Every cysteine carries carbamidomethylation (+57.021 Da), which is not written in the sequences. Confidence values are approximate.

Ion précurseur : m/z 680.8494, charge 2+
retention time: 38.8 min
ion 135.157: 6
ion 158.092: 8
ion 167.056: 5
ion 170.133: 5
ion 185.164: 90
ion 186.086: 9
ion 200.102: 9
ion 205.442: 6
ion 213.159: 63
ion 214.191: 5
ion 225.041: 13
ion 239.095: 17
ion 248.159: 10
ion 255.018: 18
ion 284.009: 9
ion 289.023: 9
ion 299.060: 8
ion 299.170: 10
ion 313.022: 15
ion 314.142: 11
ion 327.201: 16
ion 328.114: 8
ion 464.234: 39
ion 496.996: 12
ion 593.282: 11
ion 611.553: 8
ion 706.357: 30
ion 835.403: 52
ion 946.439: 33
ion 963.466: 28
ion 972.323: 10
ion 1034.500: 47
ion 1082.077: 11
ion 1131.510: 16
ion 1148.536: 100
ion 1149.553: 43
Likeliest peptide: VLNAQELQ(deam)SETK
Chance of being right: 99%
Next best: none in contention
Modified residues: deamidation on Q8 | Chemical formula: C57H97N15O23 | Error: -2.9 ppm | Bonds covered: 8 of 11 | Source protein: Tryptophan 2,3-dioxygenase (TDO2, P48775) | Stretches of unproven order: V1-L2, S9-E10, T11-K12
Fragment ions:
1148.54: y10
185.16: a2
213.16: b2
835.40: y7
1034.50: y9
464.23: y4
946.44: y8-NH3
706.36: y6
963.47: y8
327.20: b3
1131.51: y10-NH3
593.28: y5
299.17: LNA internal
248.16: y2
186.09: NA internal
200.10: AQ internal
158.09: NA-CO internal

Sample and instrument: The sample was sourced from Homo sapiens. The peptides come from proteins digested with trypsin. Spectra were acquired by HCD fragmentation.